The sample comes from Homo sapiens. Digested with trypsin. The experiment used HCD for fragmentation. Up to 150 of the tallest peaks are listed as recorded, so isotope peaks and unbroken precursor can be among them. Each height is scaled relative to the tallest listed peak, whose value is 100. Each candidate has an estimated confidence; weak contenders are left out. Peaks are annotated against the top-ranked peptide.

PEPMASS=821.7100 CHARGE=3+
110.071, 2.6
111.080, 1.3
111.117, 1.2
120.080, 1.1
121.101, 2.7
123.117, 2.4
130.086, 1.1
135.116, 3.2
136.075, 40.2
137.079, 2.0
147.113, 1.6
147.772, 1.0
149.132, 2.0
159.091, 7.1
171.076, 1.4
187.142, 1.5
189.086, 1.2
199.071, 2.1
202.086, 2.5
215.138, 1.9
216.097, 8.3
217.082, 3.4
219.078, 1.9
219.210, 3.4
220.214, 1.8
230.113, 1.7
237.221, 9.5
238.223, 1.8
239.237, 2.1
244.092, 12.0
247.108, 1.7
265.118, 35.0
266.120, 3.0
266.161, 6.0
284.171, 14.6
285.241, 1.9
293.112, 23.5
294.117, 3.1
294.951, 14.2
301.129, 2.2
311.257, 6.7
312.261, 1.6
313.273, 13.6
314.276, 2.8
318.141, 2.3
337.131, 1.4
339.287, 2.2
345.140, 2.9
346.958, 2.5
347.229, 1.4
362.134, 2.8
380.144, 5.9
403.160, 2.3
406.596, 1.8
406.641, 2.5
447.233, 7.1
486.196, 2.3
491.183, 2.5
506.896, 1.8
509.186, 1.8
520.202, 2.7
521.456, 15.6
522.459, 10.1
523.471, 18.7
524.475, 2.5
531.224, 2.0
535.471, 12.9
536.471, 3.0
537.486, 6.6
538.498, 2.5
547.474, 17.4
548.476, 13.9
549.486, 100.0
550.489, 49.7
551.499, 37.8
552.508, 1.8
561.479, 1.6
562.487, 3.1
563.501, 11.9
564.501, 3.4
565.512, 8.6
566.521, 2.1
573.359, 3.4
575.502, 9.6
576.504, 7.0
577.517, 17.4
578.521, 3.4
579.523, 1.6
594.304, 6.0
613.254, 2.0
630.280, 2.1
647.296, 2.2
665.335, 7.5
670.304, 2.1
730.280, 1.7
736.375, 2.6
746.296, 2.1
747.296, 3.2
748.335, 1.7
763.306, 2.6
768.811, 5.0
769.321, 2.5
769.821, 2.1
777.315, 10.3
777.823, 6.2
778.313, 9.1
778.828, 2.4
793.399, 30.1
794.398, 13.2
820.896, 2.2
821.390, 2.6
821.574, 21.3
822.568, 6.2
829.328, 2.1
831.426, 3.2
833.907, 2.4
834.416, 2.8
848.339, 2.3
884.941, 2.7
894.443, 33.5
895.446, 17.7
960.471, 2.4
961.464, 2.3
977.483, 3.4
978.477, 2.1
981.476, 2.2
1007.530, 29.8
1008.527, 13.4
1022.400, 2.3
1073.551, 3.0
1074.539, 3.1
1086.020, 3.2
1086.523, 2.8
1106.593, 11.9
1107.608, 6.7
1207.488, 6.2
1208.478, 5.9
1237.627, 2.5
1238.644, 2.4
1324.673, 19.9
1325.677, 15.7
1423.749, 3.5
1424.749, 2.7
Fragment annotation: y1 = 147.113, y2 = 284.171, y3 = 447.233, y4 = 594.304, y5 = 665.335, y6 = 736.375, y7 = 793.399, y8 = 894.443, y9 = 1007.530, y10 = 1106.593, y11 = 1237.627, y12 = 1324.673, y13 = 1423.749, y15^2 = 833.907, y17^2 = 977.483, b2 = 293.112, b3 = 380.144, b4 = 509.186, y1-NH3 = 130.086, y2-H2O = 266.161, b3-H2O = 362.134, b4-H2O = 491.183, b10-H2O = 1207.488, a2 = 265.118, int TGA = 230.113, int TNE = 345.140, int SEW = 403.160, immonium H = 110.071, immonium F = 120.080, immonium Y = 136.075, immonium W = 159.091, immonium Y M+1 = 137.079, a2 M+1 = 266.120, b2 M+1 = 294.117, y7 M+1 = 794.398, y15^2 M+1 = 834.416, y8 M+1 = 895.446, y9 M+1 = 1008.527, y12 M+1 = 1325.677, y13 M+1 = 1424.749
Rank 1: YESEWTNEVSMVLTGAAFYHK isolated at M+1
P(correct): 60%
Close rivals: YESEWTN[+0.9840]EVSMVLTGAAFYHK (30%)
Protein's organism: Homo sapiens